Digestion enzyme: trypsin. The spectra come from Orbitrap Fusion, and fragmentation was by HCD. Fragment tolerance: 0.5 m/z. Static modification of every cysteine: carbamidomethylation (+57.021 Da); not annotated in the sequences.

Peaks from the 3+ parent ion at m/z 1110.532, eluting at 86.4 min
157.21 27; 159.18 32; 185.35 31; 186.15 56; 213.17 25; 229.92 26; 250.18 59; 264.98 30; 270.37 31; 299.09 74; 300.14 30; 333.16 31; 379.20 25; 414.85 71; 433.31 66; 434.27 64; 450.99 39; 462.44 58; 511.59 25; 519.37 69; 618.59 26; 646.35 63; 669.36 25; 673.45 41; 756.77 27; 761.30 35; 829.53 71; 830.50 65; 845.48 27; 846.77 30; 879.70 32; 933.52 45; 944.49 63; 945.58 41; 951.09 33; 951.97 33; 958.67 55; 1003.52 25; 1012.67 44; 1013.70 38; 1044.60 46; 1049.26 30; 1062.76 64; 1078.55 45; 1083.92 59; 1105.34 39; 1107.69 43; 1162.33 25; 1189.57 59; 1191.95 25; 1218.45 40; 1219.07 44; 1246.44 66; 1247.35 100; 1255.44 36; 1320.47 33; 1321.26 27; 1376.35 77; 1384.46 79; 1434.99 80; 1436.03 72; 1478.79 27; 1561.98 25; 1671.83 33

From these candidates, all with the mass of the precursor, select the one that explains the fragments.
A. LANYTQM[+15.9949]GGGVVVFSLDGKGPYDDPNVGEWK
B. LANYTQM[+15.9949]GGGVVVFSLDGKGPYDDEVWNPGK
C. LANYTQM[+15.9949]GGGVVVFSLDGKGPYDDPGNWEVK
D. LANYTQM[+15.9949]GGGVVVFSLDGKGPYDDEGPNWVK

The answer is A. Looking at matched b and y ions, we get 19 for A, 16 for B, 16 for C and 16 for D.

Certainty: 99%
Annotated peaks: 157.21: a2, 159.18: W immonium, 185.35: b2, 299.09: b3, 333.16: y2, 462.44: y3 or b4, 519.37: y4, 618.59: y5, 673.45: b6-H2O, 829.53: y7, 944.49: y8, 945.58: y8 iso1, 1003.52: y18-H2O^2+, 1012.67: y18^2+, 1049.26: y29^3+, 1189.57: y22^2+ or b12-H2O, 1218.45: y23^2+, 1320.47: y25^2+, 1384.46: y26^2+, 1434.99: y27^2+ or b28^2+, 1561.98: y14